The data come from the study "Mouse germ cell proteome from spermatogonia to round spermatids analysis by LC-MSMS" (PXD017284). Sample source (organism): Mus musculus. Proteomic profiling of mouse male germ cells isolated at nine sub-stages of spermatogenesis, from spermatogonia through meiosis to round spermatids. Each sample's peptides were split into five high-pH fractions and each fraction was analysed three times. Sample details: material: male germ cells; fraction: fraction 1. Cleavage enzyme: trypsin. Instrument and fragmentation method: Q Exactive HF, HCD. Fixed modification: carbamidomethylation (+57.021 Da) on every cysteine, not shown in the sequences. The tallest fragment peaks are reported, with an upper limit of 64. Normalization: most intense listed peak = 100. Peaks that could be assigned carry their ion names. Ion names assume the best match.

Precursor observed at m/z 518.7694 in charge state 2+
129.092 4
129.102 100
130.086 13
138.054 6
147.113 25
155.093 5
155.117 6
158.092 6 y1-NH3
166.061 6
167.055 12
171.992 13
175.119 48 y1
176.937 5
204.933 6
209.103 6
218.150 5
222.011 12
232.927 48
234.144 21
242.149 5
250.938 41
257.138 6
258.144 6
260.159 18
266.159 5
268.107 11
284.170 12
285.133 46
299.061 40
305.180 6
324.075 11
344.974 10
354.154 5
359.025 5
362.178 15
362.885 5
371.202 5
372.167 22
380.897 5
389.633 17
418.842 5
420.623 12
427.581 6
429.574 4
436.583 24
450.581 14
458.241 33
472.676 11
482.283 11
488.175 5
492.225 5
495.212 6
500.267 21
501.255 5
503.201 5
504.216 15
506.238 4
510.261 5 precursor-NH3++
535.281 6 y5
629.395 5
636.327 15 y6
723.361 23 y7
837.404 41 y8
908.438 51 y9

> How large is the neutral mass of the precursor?
With 1.00728 as the proton mass, (m/z − 1.00728) × 2 = 1035.524 Da.

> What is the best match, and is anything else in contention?
KANSTTTASR [very strong, 99%]

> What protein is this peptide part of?
Bromodomain-containing protein 3 (Brd3, Q8K2F0), residues 540 to 549.

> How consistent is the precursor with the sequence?
Error -6.4 ppm vs. calculated m/z 518.7727.